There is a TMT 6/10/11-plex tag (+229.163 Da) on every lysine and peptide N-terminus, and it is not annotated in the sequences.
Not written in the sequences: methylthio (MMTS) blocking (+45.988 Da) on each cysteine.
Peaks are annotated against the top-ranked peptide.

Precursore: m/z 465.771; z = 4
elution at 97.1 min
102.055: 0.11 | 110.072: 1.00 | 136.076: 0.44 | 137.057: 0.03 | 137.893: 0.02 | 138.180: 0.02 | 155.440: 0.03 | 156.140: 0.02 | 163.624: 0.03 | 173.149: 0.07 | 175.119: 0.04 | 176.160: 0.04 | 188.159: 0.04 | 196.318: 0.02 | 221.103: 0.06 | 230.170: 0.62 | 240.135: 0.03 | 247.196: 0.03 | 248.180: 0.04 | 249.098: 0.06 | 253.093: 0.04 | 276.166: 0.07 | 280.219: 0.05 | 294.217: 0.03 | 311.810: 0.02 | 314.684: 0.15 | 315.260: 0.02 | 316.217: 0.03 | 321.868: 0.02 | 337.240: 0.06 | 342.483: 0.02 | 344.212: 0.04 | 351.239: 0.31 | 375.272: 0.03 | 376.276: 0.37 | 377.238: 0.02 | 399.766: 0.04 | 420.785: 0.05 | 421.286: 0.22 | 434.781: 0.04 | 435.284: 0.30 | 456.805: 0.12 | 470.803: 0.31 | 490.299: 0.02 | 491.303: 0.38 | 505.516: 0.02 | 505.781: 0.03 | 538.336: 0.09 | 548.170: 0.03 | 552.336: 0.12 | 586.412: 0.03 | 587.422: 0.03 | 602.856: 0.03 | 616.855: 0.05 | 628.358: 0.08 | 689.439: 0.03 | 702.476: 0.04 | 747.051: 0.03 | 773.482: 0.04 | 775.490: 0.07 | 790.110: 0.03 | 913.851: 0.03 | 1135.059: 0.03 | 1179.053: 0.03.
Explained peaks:
376.276: y1
491.303: y2
628.358: y3
314.684: y3²⁺
587.422: b1
294.217: b1²⁺
351.239: b2²⁺
399.766: b3²⁺
435.284: b4²⁺
470.803: b5²⁺
552.336: b6²⁺
616.855: b7²⁺
240.135: int(PAA)
253.093: int(HD)
102.055: immonium E
110.072: immonium H
136.076: immonium Y
230.170: whole tag
ID: KNPAAYEHDK (confidence 99%)
PTMs: only the fixed ones | Formula: C75[13C]12H137N18[15N]3O23 | Theoretical neutral mass: 1859.0510 Da | Matched intensity: 70% | Protein match: Cytochrome b-c1 complex subunit 8 (UQCRQ, G1T5S9) | Residues: 73-82 | Organism: Oryctolagus cuniculus | Precursor neutral mass: 1859.055 Da

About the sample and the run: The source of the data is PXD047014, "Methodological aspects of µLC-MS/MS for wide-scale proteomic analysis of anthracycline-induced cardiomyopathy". This one is from Oryctolagus cuniculus. Conditions of this sample: strain: New Zealand White; material: left ventricular myocardium; tmt channels: daunorubicin-treated and saline control, 3 animals each. Proteolysis was carried out with trypsin. Mass spectrometer Q Exactive, fragmentation HCD.